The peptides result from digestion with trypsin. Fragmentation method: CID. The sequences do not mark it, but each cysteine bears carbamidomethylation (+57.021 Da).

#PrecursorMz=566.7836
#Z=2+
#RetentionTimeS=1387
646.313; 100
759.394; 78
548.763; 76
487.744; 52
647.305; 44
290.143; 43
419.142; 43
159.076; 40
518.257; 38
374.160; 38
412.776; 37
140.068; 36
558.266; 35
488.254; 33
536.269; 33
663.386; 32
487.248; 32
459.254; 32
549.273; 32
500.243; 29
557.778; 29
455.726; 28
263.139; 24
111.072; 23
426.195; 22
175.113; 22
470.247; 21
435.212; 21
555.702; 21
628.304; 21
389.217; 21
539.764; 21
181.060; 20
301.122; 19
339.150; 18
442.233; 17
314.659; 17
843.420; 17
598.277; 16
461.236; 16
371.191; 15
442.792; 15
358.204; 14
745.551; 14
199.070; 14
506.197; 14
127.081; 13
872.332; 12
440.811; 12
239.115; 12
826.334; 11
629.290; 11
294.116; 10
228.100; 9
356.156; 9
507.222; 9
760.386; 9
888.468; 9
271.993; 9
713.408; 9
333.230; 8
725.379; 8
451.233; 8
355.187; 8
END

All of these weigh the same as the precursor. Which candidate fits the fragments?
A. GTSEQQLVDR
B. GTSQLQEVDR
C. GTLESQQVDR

Option B.

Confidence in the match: 0.99
Fragment annotation: 159.08 [b2] | 228.10 [b3-H2O] | 290.14 [y2] | 314.66 [y5-H2O(2+)] | 356.16 [b4-H2O] | 371.19 [y6-H2O(2+)] | 374.16 [b4] | 389.22 [y3] | 459.25 [a5] | 487.25 [b5] | 487.74 [y8(2+)] | 500.24 [y4-H2O] | 518.26 [y4] | 557.78 [prec-H2O(2+)] | 558.27 [prec-NH3(2+)] | 598.28 [b6-NH3] | 628.30 [y5-H2O] | 629.29 [y5-NH3] | 646.31 [y5] | 759.39 [y6] | 843.42 [b8]